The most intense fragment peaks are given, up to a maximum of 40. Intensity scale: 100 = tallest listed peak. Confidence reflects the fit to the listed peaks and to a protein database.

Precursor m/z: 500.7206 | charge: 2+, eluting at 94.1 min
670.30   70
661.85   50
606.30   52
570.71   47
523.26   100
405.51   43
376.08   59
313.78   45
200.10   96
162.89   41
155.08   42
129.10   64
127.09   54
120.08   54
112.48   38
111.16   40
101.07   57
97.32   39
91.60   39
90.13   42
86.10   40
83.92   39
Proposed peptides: {"GAAMM(ox)AYNR": 0.90}
Chemical formula: C40H65N13O13S2
Mass error: +0.0 ppm
Share of listed intensity explained: 32%
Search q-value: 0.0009
Observed mass: 999.427 Da
Order not fixed by the main ion series: G1-A3, A6-R9
Assignments:
523.26  y4
670.30  y5
200.10  b3
606.30  y5-CH4SO
101.07  a2

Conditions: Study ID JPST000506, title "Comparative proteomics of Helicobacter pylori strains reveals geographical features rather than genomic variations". Recorded for this sample: organism: Helicobacter pylori. Digestion: trypsin.